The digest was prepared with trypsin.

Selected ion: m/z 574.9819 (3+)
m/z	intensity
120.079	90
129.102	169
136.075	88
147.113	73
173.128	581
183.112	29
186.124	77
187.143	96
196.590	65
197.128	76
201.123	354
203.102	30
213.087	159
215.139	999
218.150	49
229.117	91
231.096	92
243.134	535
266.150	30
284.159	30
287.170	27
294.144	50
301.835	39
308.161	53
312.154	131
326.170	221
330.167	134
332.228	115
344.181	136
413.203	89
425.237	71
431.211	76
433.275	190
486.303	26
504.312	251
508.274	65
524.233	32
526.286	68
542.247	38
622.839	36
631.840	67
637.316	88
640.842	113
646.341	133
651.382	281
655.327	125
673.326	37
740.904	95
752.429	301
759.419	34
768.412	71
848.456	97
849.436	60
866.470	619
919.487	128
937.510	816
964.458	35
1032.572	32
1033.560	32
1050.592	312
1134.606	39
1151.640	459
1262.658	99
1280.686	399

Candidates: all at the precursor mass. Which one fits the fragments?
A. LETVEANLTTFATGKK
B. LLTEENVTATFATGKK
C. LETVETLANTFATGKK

C
Matching the b and y ions to the spectrum gives 12 for A, 6 for B and 15 for C.

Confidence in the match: near certain
Assignments: a2+ 215.14, y9+ 937.51, y8+ 866.47, int TV-CO 173.13, b2+ 243.13, y11+ 1151.64, y12+ 1280.69, int TV 201.12, y10+ 1050.59, y7+ 752.43, y6+ 651.38, y5+ 504.31, b3-H2O+ 326.17, y4+ 433.28, y1-H2O+ 129.10, int ET-H2O 213.09, b3+ 344.18, int ETV 330.17, int ETV-H2O 312.15, b6-H2O+ 655.33, y3+ 332.23, y12++ 640.84, y8-H2O+ 848.46, y14++ 740.90, int ET 231.10, int VE 229.12, F immonium 120.08, int GK 186.12, int TVET 431.21, y1+ 147.11, b7-H2O+ 768.41, b4-H2O+ 425.24, y12-H2O++ 631.84, y11-NH3+ 1134.61, y10-NH3+ 1033.56, y10-H2O+ 1032.57, int ET-CO 203.10, int TV-H2O 183.11, int TGK 287.17, y5-H2O+ 486.30